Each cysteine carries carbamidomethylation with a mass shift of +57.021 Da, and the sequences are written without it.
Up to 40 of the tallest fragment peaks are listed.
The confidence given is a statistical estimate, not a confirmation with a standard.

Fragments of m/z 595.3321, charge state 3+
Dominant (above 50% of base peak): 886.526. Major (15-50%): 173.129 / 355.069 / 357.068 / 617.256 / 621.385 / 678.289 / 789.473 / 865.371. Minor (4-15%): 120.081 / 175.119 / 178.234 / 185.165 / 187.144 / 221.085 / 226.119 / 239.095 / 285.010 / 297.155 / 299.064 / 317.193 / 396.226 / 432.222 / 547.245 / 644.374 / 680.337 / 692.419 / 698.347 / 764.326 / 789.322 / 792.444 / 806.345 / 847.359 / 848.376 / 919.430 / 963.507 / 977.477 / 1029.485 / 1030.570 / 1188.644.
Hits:
* SLPGAAVSAGSPPAPVLHR (0.99)
PTMs: none; Formula: C79H130N24O23; Calculated mass: 1782.9741 Da; Mass error: +0.2 ppm; Explained intensity: 48%; Bonds covered: 8 of 18; Protein: Uncharacterized protein LOC113495595 isoform X1 (LOC113495595, A0A7E5VPD6); Position in protein: 215-233; Species: Trichoplusia ni; Stretches of unproven order: S1-L2, P3-V7, S8-A9, G10-S11, P15-H18
Explained peaks: 886.526 y8; 621.385 y5; 789.473 y7; 173.129 a2; 297.155 PGAA internal; 1188.644 y12; 792.444 y17^2+; 1030.570 y10; 692.419 y6; 396.226 PGAAV internal; 175.119 y1; 226.119 PGA internal

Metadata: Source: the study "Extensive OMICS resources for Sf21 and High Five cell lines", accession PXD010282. Species in the dataset: Spodoptera frugiperda and Trichoplusia ni. The digesting enzyme was trypsin. Processing: isotope clusters collapsed and converted to charge 1; other peaks left as measured.